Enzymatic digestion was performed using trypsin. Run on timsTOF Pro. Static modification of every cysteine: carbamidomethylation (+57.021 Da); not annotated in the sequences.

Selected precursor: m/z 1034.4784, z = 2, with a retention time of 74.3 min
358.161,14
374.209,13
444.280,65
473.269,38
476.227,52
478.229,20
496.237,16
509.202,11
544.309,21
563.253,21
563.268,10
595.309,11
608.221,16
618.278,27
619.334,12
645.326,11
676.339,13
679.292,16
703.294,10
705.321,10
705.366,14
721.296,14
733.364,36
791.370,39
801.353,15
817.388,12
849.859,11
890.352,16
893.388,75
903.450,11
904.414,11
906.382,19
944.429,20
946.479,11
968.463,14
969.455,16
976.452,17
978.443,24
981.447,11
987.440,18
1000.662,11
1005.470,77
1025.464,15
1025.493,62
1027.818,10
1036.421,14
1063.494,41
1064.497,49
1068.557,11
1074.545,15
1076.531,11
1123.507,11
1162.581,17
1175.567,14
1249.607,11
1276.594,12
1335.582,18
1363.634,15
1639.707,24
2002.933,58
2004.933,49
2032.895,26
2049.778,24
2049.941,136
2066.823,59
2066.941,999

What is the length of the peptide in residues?
Peptide length = 18 residues.

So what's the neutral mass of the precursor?
2066.942 Da, i.e. (m/z − 1.00728) × 2.

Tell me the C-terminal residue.
Arginine [R].

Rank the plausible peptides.
M[+15.9949]IIDESNSVGLCGLSWDR (prob. 99%)

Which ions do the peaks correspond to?
b(3) 374.209
y(3) 476.227
y(4) 563.253
b(5) 618.278
y(5) 676.339
b(6) 705.321
y(6) 733.364
b(7)-H2O 801.353
y(7) 893.388
y(16)++ 904.414
b(8) 906.382
b(9)-H2O 987.440
b(9) 1005.470
prec-H2O++ 1025.464
y(9) 1063.494
y(9) isotope 1064.497
y(10) 1162.581
b(11) 1175.567
y(11) 1249.607
b(12) 1335.582
y(12) 1363.634

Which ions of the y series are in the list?
y3, y4, y5, y6, y7, y9, y10, y11, y12 and y16.

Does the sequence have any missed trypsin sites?
It has none.

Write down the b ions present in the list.
b3, b5, b6, b8, b9, b11 and b12.

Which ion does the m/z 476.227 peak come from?
m/z 476.227 represents y(3), namely the last 3 residues (WDR), charge 1+.